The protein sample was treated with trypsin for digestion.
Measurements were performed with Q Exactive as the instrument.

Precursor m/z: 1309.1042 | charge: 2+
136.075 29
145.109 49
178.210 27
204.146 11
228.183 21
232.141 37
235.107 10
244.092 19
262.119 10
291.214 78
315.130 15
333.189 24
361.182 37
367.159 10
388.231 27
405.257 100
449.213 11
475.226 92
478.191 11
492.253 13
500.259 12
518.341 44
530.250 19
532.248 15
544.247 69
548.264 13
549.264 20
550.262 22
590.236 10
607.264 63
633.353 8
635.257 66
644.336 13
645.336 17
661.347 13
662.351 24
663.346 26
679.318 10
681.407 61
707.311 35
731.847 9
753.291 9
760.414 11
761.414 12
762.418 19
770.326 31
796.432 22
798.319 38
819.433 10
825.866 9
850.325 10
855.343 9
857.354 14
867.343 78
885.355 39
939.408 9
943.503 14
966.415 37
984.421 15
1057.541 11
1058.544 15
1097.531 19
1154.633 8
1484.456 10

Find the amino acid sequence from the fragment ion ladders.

Precursor m/z 1309.1042, charge 2+, neutral mass 2616.194 Da.

y ladder as read from the C-terminus, with water plus a proton (19.018) as the base:
y1 291.214: +272.196 = K(+144.10)
y2 405.257: +114.043 = N
y3 518.341: +113.084 = L/I
y4 681.407: +163.066 = Y
y5 796.432: +115.025 = D
y6 943.503: +147.071 = F
y7 1057.541: +114.038 = N
MH+ exceeds the last y ion by 1559.66, corresponding to unidentified residues

The b ions, taken from the N-terminus, build up from a proton (1.007):
b1 232.141: +231.134 = S with the terminal +144.10
b2 361.182: +129.041 = E
b3 475.226: +114.044 = N
b4 635.257: +160.031 = C(+57.02)
b5 798.319: +163.062 = Y
b6 885.355: +87.036 = S
b7 984.421: +99.066 = V

From b 984.421, y 1057.541 and the neutral mass: 576.25 = unidentified residues

Combined: (itraq4)-SENC(cam)YSV<576.25>NFDYLNK(itraq4). These steps give only the mass of each gap. Read L as L or I.

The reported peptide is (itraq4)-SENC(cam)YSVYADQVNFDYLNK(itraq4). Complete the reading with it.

- YADQV: calculated 576.254, observed 576.25
Whole peptide: calculated 2616.205 Da, measured 2616.194.

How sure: secure
What each peak is: y1 291.214; y2 405.257; y3 518.341; y4 681.407; y5 796.432; y6 943.503; y7 1057.541; b1 232.141; b2 361.182; b3 475.226; b4 635.257; b5 798.319; b6 885.355; b7 984.421; y2-NH3 388.231; b6-H2O 867.343; b7-H2O 966.415; a1 204.146; a2 333.189; a4 607.264; a5 770.326; a6 857.354; int YA 235.107; int EN 244.092; int NF 262.119; int ADQ 315.130; int YADQ 478.191; imm. Y 136.075; tag ion 145.109